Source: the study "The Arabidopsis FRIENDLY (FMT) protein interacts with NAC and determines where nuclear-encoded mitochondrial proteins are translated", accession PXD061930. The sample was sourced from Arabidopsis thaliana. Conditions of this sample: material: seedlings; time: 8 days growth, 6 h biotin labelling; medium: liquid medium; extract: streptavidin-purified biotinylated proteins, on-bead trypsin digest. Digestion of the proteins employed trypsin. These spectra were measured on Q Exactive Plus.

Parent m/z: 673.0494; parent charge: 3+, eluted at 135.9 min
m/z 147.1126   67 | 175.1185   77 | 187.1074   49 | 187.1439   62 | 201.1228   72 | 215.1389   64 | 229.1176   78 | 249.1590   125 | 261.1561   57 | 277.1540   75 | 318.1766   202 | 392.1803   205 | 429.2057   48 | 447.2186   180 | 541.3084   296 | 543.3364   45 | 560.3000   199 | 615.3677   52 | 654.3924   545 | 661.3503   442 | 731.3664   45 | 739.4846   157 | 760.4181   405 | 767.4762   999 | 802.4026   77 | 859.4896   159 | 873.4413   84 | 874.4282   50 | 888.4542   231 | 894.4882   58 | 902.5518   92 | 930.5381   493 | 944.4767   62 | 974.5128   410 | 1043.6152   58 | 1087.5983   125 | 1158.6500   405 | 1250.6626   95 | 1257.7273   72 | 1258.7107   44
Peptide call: RLVGDLIYLDVVTLEGNK
Chance of being right: 99%
Other candidates: nothing close
Calculated monoisotopic mass: 2016.1255 Da
Error: +0.4 ppm
Intensity explained: 86%
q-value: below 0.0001
Observed mass: 2016.126 Da
Identified fragments: y1 (147.1126), int. TL-28 (187.1439), int. VT (201.1228), int. TL (215.1389), int. DL (229.1176), int. IY-28 (249.1590), y2 (261.1561), int. IY (277.1540), y3 (318.1766), int. YLD (392.1803), y4-18 (429.2057), y4 (447.2186), b5 (541.3084), y5 (560.3000), b6 (654.3924), y6 (661.3503), a7 (739.4846), y7 (760.4181), b7 (767.4762), y8 (859.4896), b8 (930.5381), y9 (974.5128), b9 (1043.6152), y10 (1087.5983), b10 (1158.6500), y11 (1250.6626), b11 (1257.7273)
Probably mixed in: RFPTLASDIAAAANEALER, 3+, precursor 672.69. Ions: y1 (175.1185), y6 (731.3664), y7 (802.4026), y8 (873.4413), b8 (888.4542), y9 (944.4767)